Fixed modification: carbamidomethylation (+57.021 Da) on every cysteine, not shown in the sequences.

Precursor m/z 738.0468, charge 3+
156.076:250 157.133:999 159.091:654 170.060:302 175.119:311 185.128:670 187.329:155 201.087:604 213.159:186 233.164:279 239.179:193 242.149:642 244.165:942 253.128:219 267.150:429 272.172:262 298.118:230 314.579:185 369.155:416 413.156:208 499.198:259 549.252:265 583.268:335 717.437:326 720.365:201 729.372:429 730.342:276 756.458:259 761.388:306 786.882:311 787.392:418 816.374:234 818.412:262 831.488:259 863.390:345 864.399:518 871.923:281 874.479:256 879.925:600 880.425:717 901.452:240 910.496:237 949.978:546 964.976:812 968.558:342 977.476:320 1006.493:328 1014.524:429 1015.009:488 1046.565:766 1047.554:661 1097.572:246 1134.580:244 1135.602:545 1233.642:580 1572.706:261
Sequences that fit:
#1 ALVGLWDSCLEHNLRPFGK | 99%
Modifications: only the fixed ones
Chemical formula: C100H154N28O27S
Mass error: -3.3 ppm
Intensity explained: 32%
Bonds covered: 9 of 18
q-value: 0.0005
Taxon: Homo sapiens
Measured neutral mass: 2211.119 Da
Order taken from the database: A1-L2, G4-L5, S8-L10, L14-K19
Fragment annotation: 717.44 y6 | 831.49 y7 | 968.56 y8 | 1097.57 y9 | 729.37 y12(2+) | 786.88 y13(2+) | 879.93 y14(2+) | 964.98 y16(2+) | 1014.52 y17(2+) | 185.13 b2 | 720.37 y12-H2O(2+) | 157.13 a2 | 159.09 immonium W | 880.43 y14(2+) M+1

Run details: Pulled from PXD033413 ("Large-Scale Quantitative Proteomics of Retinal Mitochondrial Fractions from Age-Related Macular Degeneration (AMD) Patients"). Sample from Homo sapiens. Experimental condition: material: retinal pigment epithelium, organelle-enriched fraction; clinical group: early AMD (Minnesota Grading System stage 2). Proteins were subjected to digestion with trypsin. Acquisition instrument: Orbitrap Fusion Lumos.